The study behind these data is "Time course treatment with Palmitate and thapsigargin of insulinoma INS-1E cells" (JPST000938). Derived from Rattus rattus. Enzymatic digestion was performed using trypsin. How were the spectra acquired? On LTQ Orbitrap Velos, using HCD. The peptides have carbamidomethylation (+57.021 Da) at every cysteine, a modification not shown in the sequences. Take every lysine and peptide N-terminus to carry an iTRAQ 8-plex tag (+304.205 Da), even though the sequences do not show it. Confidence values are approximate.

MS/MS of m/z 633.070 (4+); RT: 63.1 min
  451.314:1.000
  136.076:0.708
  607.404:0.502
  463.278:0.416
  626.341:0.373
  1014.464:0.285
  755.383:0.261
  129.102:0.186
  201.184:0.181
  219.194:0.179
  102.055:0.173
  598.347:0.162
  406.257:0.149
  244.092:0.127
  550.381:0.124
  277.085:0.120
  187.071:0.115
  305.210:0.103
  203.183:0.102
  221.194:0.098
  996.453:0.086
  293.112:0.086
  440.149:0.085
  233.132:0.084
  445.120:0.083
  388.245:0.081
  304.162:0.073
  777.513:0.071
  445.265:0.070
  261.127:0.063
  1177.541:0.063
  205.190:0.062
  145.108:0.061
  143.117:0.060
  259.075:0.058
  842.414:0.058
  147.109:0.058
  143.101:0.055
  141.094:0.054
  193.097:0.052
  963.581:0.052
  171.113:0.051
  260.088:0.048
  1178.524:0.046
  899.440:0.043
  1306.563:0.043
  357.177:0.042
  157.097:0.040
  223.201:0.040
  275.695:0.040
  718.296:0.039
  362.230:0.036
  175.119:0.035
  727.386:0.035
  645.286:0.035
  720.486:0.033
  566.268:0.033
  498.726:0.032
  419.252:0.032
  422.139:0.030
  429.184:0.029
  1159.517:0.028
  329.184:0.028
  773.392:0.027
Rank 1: TGYESGDYEM(+15.99)LGEGLGVK [0.99]
PTMs: oxidation on M10
Chemical formula: C96[13C]14H173N25[15N]2O38S
Calculated mass: 2528.2566 Da
Matched intensity: 79%
Backbone bonds with an ion: 14 of 17
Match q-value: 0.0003
From protein: Dynactin subunit 2 (Dctn2, Q6AYH5)
Location: 79-96
Order not fixed by the main ion series: Y8-E9, M10-L11, G12-E13
Fragment matches:
  451.314:1.000 y1
  136.076:0.708 Y immonium
  607.404:0.502 y3
  463.278:0.416 b2
  626.341:0.373 b3
  1014.464:0.285 b7
  755.383:0.261 b4
  129.102:0.186 internal-GV-CO
  201.184:0.181 ?
  219.194:0.179 ?
  102.055:0.173 E immonium
  598.347:0.162 a3
  406.257:0.149 b1
  244.092:0.127 internal-GEG
  550.381:0.124 y2
  277.085:0.120 internal-EM(+15.99)
  187.071:0.115 internal-GE
  305.210:0.103 intact tag
  203.183:0.102 ?
  221.194:0.098 ?
  996.453:0.086 b7-H2O
  293.112:0.086 internal-YE
  440.149:0.085 internal-YEM(+15.99)
  233.132:0.084 internal-M(+15.99)L-CO
  445.120:0.083 ?
  388.245:0.081 ?
  304.162:0.073 ?
  777.513:0.071 y5
  445.265:0.070 b2-H2O
  261.127:0.063 internal-M(+15.99)L
  1177.541:0.063 ?
  205.190:0.062 ?
  145.108:0.061 ?
  143.117:0.060 internal-LG-CO
  259.075:0.058 internal-EM(+15.99)-H2O
  842.414:0.058 b5
  147.109:0.058 ?
  143.101:0.055 ?
  141.094:0.054 ?
  193.097:0.052 ?
  963.581:0.052 y7
  171.113:0.051 internal-LG
  260.088:0.048 internal-SGD
  1178.524:0.046 ?
  899.440:0.043 b6
  1306.563:0.043 b9
  357.177:0.042 internal-LGEG
  157.097:0.040 internal-GV
  223.201:0.040 ?
  275.695:0.040 y2^2
  718.296:0.039 ?
  362.230:0.036 ?
  175.119:0.035 ?
  727.386:0.035 a4
  645.286:0.035 ?
  720.486:0.033 y4
  566.268:0.033 ?
  498.726:0.032 ?
  419.252:0.032 ?
  422.139:0.030 internal-YEM(+15.99)-H2O
  429.184:0.029 ?
  1159.517:0.028 b8-H2O
  329.184:0.028 ?
  773.392:0.027 ?